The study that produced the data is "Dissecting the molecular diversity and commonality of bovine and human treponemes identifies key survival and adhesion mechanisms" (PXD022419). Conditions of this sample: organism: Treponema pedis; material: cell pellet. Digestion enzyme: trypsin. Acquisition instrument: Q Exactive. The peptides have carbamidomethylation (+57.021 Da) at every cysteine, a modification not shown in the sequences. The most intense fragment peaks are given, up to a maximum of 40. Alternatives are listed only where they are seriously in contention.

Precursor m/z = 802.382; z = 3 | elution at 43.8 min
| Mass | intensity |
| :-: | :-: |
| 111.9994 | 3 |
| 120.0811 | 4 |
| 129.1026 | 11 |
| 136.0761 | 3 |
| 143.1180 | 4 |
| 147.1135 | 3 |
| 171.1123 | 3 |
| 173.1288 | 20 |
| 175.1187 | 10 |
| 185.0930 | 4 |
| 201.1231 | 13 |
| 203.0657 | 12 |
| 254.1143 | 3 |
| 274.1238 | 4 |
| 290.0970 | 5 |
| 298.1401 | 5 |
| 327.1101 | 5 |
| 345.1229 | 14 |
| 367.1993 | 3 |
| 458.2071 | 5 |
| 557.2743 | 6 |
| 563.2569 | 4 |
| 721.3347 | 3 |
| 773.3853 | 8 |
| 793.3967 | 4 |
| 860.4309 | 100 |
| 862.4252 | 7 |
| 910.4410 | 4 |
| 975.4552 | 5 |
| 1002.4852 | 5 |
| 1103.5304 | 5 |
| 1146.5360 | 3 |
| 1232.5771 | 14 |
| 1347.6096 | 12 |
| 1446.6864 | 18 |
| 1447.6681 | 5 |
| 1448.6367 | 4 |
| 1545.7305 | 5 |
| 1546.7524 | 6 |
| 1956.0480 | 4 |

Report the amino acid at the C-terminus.
Arginine, symbol R.

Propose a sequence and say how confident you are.
LSDSPSCIVVDEKDPSLQMER
How sure: 99%

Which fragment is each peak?
173.13 = a2 | 175.12 = y1 | 185.09 = int. SP | 201.12 = b2 | 203.07 = int. SD | 274.12 = int. CI | 290.10 = int. SDS | 298.14 = b3-H2O | 327.11 = int. PSC-H2O | 345.12 = int. PSC | 458.21 = int. PSCI | 557.27 = int. PSCIV | 563.26 = y4 | 773.39 = y13^2 | 860.43 = y7 | 975.46 = y8 | 1103.53 = y9 | 1146.54 = y20^2 | 1232.58 = y10 | 1347.61 = y11 | 1446.69 = y12 | 1545.73 = b14